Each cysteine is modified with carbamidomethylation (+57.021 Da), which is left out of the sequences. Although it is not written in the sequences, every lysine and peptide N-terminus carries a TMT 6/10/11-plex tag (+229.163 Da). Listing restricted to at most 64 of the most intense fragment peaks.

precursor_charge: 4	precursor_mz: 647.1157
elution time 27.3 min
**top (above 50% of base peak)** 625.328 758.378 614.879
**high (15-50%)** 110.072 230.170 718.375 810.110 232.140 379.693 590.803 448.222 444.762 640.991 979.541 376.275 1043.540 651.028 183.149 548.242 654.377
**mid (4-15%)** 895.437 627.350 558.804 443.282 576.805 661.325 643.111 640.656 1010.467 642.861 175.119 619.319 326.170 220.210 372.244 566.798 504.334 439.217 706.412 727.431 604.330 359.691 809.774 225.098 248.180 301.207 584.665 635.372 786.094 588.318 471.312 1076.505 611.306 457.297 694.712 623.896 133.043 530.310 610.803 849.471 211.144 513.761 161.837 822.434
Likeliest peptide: EKGDEDKVYQAMQK, 99%
Modifications: only the fixed ones
Calculated monoisotopic mass: 2584.4342 Da
Matched intensity: 19%
Protein: Elongation factor G (fusA, A0A6P1ZPD8)
Location: 407-420
Species: Oceanidesulfovibrio marinus
Precursor neutral mass: 2584.434 Da
Residues whose order the peaks leave open: E1-D4, E5-D6, K7-V8
Peaks accounted for: y1 at 376.275 | y2 at 504.334 | y3 at 635.372 | y4 at 706.412 | y8^2 at 727.431 | y10^2 at 849.471 | b4^2 at 444.762 | b6^2 at 566.798 | b8^3 at 530.310 | b9^3 at 584.665 | b10^3 at 627.350 | b11^3 at 651.028 | b12^3 at 694.712 | precursor-NH3^4 at 642.861 | cleaved tag at 230.170 | precursor-NH3^4 M+1 at 643.111

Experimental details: organism=Oceanidesulfovibrio marinus. Recorded for this sample: run type: fraction series; strain: CS1; material: cells. enzyme=trypsin. Spectra from Q Exactive Plus, fragmentation method HCD.